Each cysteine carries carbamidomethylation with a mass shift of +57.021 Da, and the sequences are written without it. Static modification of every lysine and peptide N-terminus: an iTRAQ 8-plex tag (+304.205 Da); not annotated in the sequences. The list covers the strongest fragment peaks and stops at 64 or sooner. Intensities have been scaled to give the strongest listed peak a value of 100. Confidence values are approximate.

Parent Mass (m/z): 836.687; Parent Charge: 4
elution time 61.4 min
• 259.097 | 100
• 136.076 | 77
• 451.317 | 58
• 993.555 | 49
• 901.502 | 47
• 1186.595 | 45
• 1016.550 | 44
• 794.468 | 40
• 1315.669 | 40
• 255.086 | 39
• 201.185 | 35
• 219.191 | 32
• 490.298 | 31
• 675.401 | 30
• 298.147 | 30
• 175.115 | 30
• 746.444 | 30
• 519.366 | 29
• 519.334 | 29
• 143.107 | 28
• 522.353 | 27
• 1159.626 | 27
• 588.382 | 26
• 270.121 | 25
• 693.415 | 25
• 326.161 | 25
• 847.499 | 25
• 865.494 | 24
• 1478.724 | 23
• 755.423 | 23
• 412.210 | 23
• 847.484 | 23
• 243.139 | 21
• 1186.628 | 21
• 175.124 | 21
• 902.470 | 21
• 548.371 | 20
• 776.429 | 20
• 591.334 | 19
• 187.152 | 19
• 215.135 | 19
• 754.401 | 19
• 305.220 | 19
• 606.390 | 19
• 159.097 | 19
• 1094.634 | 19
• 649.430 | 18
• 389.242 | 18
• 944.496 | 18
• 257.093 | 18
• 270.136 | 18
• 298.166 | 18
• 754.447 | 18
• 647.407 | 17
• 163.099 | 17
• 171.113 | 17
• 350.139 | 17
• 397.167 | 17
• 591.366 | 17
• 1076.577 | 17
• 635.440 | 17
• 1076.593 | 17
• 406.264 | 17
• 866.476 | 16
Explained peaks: 490.298 y4+ | 754.401 y6+ +YT | 1186.595 y10+ | 1315.669 y11+ +E | 1478.724 y12+ +Y | 406.264 b1+ +T | 693.415 b4+ +LSS | 794.468 b5+ +T | 865.494 b6+ +A | 993.555 b7+ +Q | 675.401 b4-H2O+ | 847.484 b6-H2O+ | 1076.593 b8-H2O+ | 136.076 immonium Y
Peptide: TLSSTAQTTIEIDSLYEGIDFYTTITR, probability 90%
Calculated mass: 3342.7026 Da
Bond coverage: 10 of 26
Residues the ladder does not order: L2-S4, T8-L15, G18-F21, Y22-T23, T24-R27

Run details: The sample was taken from Arachis hypogaea. Recorded for this sample: run type: fraction series; material: shell; extract: high-pH reversed-phase peptide fraction; itraq channels: mixed treatment conditions. The proteins had been digested by trypsin. The mass spectrometer used for acquisition was TripleTOF 5600.